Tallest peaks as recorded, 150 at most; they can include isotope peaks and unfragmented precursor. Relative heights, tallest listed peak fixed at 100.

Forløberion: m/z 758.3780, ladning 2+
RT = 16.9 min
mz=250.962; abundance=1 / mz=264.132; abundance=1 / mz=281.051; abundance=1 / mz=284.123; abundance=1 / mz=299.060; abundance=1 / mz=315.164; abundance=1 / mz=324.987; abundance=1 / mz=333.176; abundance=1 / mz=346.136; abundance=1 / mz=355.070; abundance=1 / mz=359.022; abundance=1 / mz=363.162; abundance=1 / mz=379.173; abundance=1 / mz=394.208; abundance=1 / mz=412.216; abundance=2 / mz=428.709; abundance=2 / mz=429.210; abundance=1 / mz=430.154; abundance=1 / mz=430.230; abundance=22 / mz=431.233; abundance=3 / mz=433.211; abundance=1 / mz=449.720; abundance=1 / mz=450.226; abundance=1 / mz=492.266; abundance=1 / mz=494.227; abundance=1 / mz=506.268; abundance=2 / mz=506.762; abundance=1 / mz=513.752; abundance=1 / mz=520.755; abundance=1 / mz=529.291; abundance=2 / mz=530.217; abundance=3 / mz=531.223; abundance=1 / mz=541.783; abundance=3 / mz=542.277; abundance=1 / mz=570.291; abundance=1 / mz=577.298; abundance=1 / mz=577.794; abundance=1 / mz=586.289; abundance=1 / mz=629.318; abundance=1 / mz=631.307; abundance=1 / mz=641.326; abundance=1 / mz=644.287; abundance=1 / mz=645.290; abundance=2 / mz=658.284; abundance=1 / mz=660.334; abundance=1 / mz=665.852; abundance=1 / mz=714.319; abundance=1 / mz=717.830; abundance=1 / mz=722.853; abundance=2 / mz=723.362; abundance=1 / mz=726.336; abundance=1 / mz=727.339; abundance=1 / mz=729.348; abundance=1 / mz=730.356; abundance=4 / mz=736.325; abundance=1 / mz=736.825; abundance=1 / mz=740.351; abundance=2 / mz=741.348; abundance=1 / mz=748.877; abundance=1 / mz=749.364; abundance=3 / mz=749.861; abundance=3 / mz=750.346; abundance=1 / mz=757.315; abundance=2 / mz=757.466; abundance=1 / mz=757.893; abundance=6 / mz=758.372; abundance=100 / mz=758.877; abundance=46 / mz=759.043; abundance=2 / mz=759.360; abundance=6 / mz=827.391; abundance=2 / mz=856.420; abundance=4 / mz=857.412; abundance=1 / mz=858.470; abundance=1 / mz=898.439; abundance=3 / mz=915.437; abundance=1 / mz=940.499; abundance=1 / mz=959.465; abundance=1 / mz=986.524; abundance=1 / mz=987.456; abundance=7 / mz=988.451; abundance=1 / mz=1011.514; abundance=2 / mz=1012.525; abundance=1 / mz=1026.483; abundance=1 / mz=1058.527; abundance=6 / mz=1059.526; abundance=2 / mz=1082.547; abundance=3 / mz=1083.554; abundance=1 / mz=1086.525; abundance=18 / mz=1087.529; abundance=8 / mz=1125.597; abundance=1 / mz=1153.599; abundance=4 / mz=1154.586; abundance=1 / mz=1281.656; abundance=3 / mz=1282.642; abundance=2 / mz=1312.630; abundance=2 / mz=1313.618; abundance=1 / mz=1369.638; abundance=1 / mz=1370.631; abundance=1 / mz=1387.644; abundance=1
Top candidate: REEDGAVVMVPEGK [0.99]
PTMs: none
Chemical formula: C63H106N18O23S
Share of listed intensity explained: 73%
Cleavages seen: 9 of 13
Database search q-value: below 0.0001
Protein: Transcriptional regulator CarD (carD, Q1D0R2)
Protein positions: 46-59
Species: Myxococcus xanthus
Precursor neutral mass: 1514.741 Da
Order not fixed by the main ion series: R1-D4, G5-A6
Interpreted peaks:
m/z 333.176: y3+
m/z 430.230: y4+
m/z 529.291: y5+
m/z 660.334: y6+
m/z 858.470: y8+
m/z 986.524: y10+
m/z 530.217: b4+
m/z 658.284: b6+
m/z 379.173: b7++
m/z 856.420: b8+
m/z 428.709: b8++
m/z 987.456: b9+
m/z 494.227: b9++
m/z 1086.525: b10+
m/z 1312.630: b12+
m/z 1369.638: b13+
m/z 315.164: y3-H2O+
m/z 412.216: y4-H2O+
m/z 542.277: y11-H2O++
m/z 1058.527: a10+
m/z 749.364: prec-H2O++
m/z 758.372: prec++
m/z 284.123: int(PEG)
m/z 429.210: b8++ iso1
m/z 431.233: y4+ iso1
m/z 531.223: b4+ iso1
m/z 749.861: prec-H2O++ iso1
m/z 758.877: prec++ iso1
m/z 1059.526: a10+ iso1
m/z 1087.529: b10+ iso1
m/z 1370.631: b13+ iso1

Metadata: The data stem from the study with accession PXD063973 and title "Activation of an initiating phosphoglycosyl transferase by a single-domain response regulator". Species: Myxococcus xanthus DK 1622. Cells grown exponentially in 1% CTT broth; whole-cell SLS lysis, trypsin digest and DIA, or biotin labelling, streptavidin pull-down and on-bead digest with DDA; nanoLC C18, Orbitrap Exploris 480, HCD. Recorded for this sample: strain: DK1622 background; material: cells. Enzyme: trypsin. Instrument = Orbitrap Exploris 480; fragmentation = HCD.